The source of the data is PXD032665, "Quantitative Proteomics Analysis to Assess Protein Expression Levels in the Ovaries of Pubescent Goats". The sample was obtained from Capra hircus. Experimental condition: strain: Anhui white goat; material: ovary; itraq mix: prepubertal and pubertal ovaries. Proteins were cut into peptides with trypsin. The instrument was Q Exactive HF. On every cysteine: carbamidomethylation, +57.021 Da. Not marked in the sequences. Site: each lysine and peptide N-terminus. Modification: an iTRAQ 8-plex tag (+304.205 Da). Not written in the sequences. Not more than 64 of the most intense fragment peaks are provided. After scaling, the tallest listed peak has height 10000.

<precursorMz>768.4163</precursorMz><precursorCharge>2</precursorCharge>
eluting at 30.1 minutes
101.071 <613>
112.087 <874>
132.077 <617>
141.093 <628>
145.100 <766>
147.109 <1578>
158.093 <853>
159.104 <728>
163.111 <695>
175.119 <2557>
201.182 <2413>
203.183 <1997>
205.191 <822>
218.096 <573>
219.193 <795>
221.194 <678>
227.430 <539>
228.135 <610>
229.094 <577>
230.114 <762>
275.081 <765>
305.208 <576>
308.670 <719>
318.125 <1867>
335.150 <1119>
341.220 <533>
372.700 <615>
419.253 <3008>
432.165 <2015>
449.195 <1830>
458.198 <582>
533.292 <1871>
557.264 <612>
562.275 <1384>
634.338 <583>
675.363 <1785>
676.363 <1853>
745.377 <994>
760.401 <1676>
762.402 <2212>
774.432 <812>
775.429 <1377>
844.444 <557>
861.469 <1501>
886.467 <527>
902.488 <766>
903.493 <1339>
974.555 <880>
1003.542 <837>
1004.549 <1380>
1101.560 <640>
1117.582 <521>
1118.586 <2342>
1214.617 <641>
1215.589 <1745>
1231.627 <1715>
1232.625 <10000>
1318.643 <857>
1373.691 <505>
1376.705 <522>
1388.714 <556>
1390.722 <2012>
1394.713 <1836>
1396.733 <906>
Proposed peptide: NNTQVLINCR - 99%
Modifications: only the fixed ones; Theoretical neutral mass: 1534.8193 Da; Precursor mass error: -0.8 ppm; Cleavages seen: 9 of 9; Protein match: Small nuclear ribonucleoprotein Sm D2 (SNRPD2, A0A8C2S1J6); Residues: 144-153; Observed mass: 1534.818 Da
Fragment ions:
mz,ion
175.12,y1
335.15,y2
449.20,y3
562.28,y4
675.36,y5
774.43,y6
902.49,y7
1003.54,y8
1117.58,y9
419.25,b1
533.29,b2
634.34,b3
762.40,b4
861.47,b5
974.56,b6
158.09,y1-NH3
318.13,y2-NH3
432.17,y3-NH3
745.38,b4-NH3
844.44,b5-NH3
341.22,internal QVL
101.07,Q immonium
112.09,R-NH3 immonium